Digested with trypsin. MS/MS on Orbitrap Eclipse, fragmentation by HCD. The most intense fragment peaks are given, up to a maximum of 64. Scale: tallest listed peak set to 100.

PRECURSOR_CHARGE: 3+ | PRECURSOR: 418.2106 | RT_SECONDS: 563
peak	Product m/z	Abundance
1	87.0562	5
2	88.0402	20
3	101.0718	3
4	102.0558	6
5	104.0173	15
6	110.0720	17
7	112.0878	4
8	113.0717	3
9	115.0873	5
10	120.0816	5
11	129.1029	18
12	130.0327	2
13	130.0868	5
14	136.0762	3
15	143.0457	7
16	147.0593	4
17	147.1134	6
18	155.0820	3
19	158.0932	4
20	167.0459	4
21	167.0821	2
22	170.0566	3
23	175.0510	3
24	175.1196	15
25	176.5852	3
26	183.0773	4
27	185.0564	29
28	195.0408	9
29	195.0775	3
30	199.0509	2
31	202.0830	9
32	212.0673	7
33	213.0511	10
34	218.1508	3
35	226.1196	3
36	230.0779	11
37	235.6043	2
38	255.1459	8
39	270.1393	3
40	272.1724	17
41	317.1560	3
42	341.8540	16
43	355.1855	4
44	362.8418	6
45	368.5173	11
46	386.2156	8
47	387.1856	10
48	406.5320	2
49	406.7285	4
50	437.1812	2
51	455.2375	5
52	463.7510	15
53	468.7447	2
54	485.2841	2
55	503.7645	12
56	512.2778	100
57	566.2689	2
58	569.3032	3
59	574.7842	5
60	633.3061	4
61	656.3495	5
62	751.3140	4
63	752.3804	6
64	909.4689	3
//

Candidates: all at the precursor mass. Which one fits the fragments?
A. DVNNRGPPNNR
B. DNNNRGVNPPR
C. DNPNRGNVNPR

DNPNRGNVNPR, labeled C.

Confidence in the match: confident
Annotation: 512.28 y(9)²⁺, 88.04 a(1), 272.17 y(2), 341.85 y(9)³⁺, 463.75 y(8)²⁺, 175.12 y(1), 503.76 y(9)-NH3²⁺, 230.08 b(2), 213.05 b(2)-NH3, 202.08 a(2), 386.22 y(3), 255.15 y(2)-NH3, 212.07 b(2)-H2O, 87.06 imm. N, 656.35 y(6), 455.24 y(8)-NH3²⁺, 112.09 imm. R-NH3, 158.09 y(1)-NH3, 406.73 y(7)²⁺, 751.31 b(7)-NH3, 569.30 y(10)²⁺, 909.47 y(8)-NH3, 485.28 y(4)